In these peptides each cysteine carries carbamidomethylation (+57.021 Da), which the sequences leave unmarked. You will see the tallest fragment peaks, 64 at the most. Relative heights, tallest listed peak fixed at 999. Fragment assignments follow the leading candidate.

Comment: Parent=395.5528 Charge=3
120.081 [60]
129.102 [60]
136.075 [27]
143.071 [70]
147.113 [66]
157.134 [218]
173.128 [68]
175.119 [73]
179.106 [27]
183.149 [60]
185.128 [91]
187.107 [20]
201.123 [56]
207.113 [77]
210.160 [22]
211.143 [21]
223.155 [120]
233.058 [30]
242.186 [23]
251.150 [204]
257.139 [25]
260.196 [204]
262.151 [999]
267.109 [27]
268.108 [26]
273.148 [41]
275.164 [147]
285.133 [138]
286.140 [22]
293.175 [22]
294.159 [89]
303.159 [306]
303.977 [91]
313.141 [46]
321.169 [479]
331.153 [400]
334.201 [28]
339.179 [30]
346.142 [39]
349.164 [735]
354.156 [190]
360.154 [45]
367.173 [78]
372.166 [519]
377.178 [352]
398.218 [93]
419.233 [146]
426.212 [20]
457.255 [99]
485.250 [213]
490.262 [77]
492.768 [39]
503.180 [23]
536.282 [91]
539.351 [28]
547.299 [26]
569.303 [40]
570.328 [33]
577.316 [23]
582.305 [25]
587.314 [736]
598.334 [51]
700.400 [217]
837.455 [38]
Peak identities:
  120.081 Imm-F
  143.071 b2²⁺
  175.119 y1
  257.139 a2
  285.133 b2
  294.159 y4²⁺
  354.156 b3-H2O
  372.166 b3
  457.255 a4
  485.250 b4
  598.334 b5
Sequence: HFSLLKHM[Oxidation]R
Certainty: speculative, 35%
Other contenders: LSGNNRDPALK (speculative, 15%); HFSLKLHM[Oxidation]R (speculative, 5%)

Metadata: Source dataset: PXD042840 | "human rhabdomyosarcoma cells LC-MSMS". The origin of the sample is Homo sapiens. Sample conditions: strain: RD cell line; EV-A71 strain H; material: cells; medium: DMEM with 2% FBS; treatment: EV-A71 infection + vehicle (PBS); dose: MOI 0.01; time: 24 h. Proteolysis: trypsin. Mass spectrometer: Q Exactive HF. Fragmentation method: HCD.